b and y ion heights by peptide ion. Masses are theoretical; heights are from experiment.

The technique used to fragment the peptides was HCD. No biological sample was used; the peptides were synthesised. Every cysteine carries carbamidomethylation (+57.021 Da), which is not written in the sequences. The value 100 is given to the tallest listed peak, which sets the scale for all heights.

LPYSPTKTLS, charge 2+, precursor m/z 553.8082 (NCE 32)
106.050 → 9 <y1>;
211.144 → 49 <b2>;
219.134 → 14 <y2>;
320.182 → 2 <y3>;
323.692 → 16 <y6 2+>;
374.207 → 16 <b3>;
394.221 → 4 <b7 2+>;
444.745 → 23 <b8 2+>;
448.277 → 13 <y4>;
461.239 → 19 <b4>;
497.266 → 100 <y9 2+>;
549.324 → 5 <y5>;
646.377 → 91 <y6>;
659.340 → 5 <b6>;
733.409 → 90 <y7>;
787.435 → 15 <b7>;
888.483 → 23 <b8>;
896.472 → 52 <y8>;
993.525 → 19 <y9>;
1001.567 → 5 <b9>

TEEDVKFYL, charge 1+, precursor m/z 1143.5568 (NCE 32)
231.098 → 50 <b2>;
295.165 → 7 <y2>;
360.140 → 22 <b3>;
475.167 → 100 <b4>;
570.329 → 47 <y4>;
574.235 → 40 <b5>;
669.397 → 5 <y5>;
702.330 → 9 <b6>;
849.399 → 75 <b7>;
1012.462 → 19 <b8>

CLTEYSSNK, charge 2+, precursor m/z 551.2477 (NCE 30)
147.113 → 5 <y1>;
261.156 → 7 <y2>;
274.122 → 29 <b2>;
348.188 → 9 <y3>;
375.170 → 12 <b3>;
435.220 → 16 <y4>;
504.212 → 3 <b4>;
598.283 → 26 <y5>;
727.326 → 20 <y6>;
828.373 → 100 <y7>;
941.457 → 7 <y8>

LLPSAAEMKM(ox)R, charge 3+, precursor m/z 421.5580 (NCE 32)
175.119 → 26 <y1>;
225.628 → 3 <y3 2+>;
227.175 → 43 <b2>;
291.149 → 20 <y4 2+>;
322.154 → 15 <y2>;
355.670 → 6 <y5 2+>;
391.188 → 33 <y6 2+>;
426.707 → 72 <y7 2+>;
450.249 → 24 <y3>;
470.223 → 100 <y8 2+>;
518.749 → 100 <y9 2+>;
575.291 → 3 <y10 2+>;
581.290 → 37 <y4>;
710.332 → 37 <y5>;
781.370 → 41 <y6>;
852.407 → 47 <y7>;
939.439 → 57 <y8>

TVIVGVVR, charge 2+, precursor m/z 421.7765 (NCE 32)
175.119 → 23 <y1>;
201.123 → 38 <b2>;
274.187 → 2 <y2>;
314.207 → 6 <b3>;
373.256 → 2 <y3>;
430.277 → 48 <y4>;
529.346 → 63 <y5>;
642.430 → 100 <y6>;
741.498 → 2 <y7>